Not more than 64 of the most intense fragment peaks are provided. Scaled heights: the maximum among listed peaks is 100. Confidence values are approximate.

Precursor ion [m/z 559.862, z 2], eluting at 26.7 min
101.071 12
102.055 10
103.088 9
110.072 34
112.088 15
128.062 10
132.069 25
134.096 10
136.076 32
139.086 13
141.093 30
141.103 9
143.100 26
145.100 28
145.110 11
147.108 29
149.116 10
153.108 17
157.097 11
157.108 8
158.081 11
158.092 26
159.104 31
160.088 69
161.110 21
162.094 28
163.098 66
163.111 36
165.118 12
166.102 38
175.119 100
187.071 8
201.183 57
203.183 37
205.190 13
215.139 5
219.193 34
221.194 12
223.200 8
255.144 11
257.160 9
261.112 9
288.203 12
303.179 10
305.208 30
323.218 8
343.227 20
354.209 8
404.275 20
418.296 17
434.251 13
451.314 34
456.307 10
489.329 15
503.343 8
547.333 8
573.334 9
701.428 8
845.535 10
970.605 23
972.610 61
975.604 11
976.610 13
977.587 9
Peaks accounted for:
* 112.09 = immonium R-NH3
* 157.11 = y1-H2O
* 158.09 = y1-NH3
* 175.12 = y1
* 257.16 = y2-NH3
* 418.30 = b1
* 489.33 = b2
* 701.43 = y7
* 845.54 = b6
Potential peptides: {"[iTRAQ8plex]-LAITAAVR": "good"}
PTMs: an iTRAQ 8-plex tag on the N-terminus | Formula: C43[13C]7H91N14[15N]O13 | Monoisotopic mass: 1117.7126 Da | Share of listed intensity explained: 15% | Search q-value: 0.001 | Species: Microcystis aeruginosa | Neutral mass: 1117.709 Da

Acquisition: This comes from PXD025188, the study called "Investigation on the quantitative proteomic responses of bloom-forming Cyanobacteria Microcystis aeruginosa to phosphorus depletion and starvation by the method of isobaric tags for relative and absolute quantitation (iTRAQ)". Taxonomy: Microcystis aeruginosa. Digestion of the proteins employed trypsin. How were the spectra acquired? On Q Exactive HF, using HCD.